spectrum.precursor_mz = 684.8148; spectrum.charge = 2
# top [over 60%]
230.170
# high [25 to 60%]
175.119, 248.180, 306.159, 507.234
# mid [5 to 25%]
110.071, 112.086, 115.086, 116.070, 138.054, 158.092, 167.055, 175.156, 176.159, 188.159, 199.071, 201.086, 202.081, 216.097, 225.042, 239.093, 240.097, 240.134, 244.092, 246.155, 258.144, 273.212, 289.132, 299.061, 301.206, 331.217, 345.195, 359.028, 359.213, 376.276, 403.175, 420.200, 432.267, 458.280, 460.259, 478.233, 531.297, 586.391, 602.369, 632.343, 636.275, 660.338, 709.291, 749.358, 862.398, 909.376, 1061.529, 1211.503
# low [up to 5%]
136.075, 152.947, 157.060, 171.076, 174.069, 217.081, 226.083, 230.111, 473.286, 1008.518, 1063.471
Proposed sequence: (tmt)-TEAESN(deam)SNMR, high, 99%
Monoisotopic mass: 1367.6190 Da | Mass error: -2.9 ppm | Cleavages seen: 8 of 9 | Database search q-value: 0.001 | Source protein: Pericentriolar material 1 protein (PCM1, Q15154) | Residues: 1532-1541 | Species: Homo sapiens | Residues whose order the peaks leave open: S5-N6
Fragment annotation:
  112.086 imm(R-NH3)
  158.092 y1-NH3
  175.119 y1
  230.170 cleaved tag
  289.132 y2-NH3
  306.159 y2
  331.217 b1
  403.175 y3-NH3
  420.200 y3
  432.267 a2
  460.259 b2
  507.234 y4
  531.297 b3
  632.343 a4
  660.338 b4
  709.291 y6
  862.398 b6
  909.376 y8
  1063.471 b8

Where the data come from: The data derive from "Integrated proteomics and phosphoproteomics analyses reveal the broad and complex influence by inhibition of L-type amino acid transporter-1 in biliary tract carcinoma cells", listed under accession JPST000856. The sample originates from Homo sapiens. Sample conditions: strain: KKU-213; material: biliary tract cancer cells; extract: whole proteome. Peptides were generated by digestion with trypsin. Instrument of acquisition: Q Exactive.